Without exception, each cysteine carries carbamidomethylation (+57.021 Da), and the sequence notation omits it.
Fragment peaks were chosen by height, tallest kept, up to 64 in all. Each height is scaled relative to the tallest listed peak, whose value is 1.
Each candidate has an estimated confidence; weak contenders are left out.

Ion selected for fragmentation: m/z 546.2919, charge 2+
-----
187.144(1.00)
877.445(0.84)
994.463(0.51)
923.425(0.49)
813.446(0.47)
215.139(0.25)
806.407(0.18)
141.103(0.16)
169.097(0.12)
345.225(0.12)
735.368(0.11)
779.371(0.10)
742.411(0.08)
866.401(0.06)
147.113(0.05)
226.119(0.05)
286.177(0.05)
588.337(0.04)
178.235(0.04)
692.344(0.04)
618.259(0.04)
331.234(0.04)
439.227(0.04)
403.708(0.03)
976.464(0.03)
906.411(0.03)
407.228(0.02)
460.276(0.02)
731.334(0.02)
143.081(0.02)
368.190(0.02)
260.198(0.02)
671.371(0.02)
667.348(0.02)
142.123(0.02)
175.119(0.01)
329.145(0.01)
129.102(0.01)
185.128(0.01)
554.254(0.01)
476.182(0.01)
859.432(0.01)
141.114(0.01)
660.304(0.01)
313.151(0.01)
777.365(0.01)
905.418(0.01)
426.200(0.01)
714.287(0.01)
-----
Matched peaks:
147.113 → y1 +K
260.198 → y2 +L
331.234 → y3 +A
460.276 → y4 +E
588.337 → y5 +Q
735.368 → y6 +M(+15.99)
368.190 → y6++
806.407 → y7 +A
403.708 → y7++
877.445 → y8 +A
439.227 → y8++
215.139 → b2 +TI
286.177 → b3 +A
129.102 → y1-H2O
671.371 → y6-CH4SO
742.411 → y7-CH4SO
813.446 → y8-CH4SO
859.432 → y8-H2O
407.228 → y8-CH4SO++
187.144 → a2
143.081 → internal AA
185.128 → internal IA
329.145 → internal QEA
476.182 → internal AM(+15.99)QE
Proposed peptides: {"TIAAM(+15.99)QEALK": 0.99}
Modified residues: oxidation on M5
Elemental formula: C46H82N12O16S
Theoretical neutral mass: 1090.5692 Da
Mass error: +0.0 ppm
Matched intensity: 63%
Cleavages seen: 8 of 9
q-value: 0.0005
Precursor neutral mass: 1090.569 Da
Order not fixed by the main ion series: T1-I2

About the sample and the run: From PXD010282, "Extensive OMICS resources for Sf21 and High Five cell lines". The study covers Spodoptera frugiperda and Trichoplusia ni. Cleaved with trypsin. Multiply charged fragments may be listed at their singly charged m/z, since the data were charge-deconvoluted.